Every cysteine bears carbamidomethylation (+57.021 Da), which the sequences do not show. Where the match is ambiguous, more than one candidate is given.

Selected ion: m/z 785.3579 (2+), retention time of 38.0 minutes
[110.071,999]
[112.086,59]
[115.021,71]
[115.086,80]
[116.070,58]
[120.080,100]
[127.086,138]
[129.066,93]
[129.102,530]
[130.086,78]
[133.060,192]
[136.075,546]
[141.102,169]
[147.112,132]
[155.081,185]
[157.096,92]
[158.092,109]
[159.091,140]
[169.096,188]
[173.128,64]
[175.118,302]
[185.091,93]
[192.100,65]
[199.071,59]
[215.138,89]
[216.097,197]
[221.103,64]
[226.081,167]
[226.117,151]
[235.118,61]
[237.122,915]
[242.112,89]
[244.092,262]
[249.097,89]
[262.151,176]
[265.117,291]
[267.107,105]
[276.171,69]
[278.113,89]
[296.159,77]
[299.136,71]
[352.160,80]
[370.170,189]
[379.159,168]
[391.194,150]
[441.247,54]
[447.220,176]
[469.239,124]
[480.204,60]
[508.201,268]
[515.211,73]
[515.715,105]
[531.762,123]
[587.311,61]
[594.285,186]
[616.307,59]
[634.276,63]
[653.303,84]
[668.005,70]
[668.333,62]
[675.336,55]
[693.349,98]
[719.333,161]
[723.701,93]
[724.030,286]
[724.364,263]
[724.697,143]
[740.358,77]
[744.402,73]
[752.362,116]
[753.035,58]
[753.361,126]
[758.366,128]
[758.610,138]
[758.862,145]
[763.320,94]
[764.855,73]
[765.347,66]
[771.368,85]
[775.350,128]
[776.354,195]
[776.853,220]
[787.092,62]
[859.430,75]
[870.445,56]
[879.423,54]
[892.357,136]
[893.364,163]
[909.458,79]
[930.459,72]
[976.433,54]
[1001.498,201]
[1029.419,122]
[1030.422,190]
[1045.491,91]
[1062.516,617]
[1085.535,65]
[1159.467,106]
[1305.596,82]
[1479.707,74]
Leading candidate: TYNEPGSQVFKDAN
Estimated confidence: 99%
Other contenders: none
Formula: C68H100N18O25; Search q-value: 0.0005; Source protein: Protein polybromo-1 (PBRM1, Q86U86); Location: 261-274; Precursor neutral mass: 1568.701 Da; Peptide ends: one end was not made by the enzyme
Identified fragments: 120.08 is imm. F | 133.06 is y1 | 136.08 is imm. Y | 237.12 is a2 | 242.11 is int PGS | 265.12 is b2 | 370.17 is int PGSQ | 379.16 is b3 | 391.19 is int FKD | 447.22 is y4 | 469.24 is int PGSQV | 480.20 is a4 | 508.20 is b4 | 531.76 is y10++ | 594.29 is y5 | 616.31 is int PGSQVF | 653.30 is y12++ | 693.35 is y6 | 719.33 is b13++ | 776.35 is precursor-H2O++ | 776.85 is precursor-NH3++ | 976.43 is b9 | 1045.49 is y10-NH3 | 1062.52 is y10 | 1305.60 is y12

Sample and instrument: In terms of species, the sample is from Homo sapiens. Experimental condition: strain: Expi293F; material: purified recombinant PBAF complex bound to acetylated nucleosome; treatment: DSS cross-linking with ADP-BeF3. The digesting enzyme was trypsin. Spectra were recorded on Q Exactive using HCD fragmentation.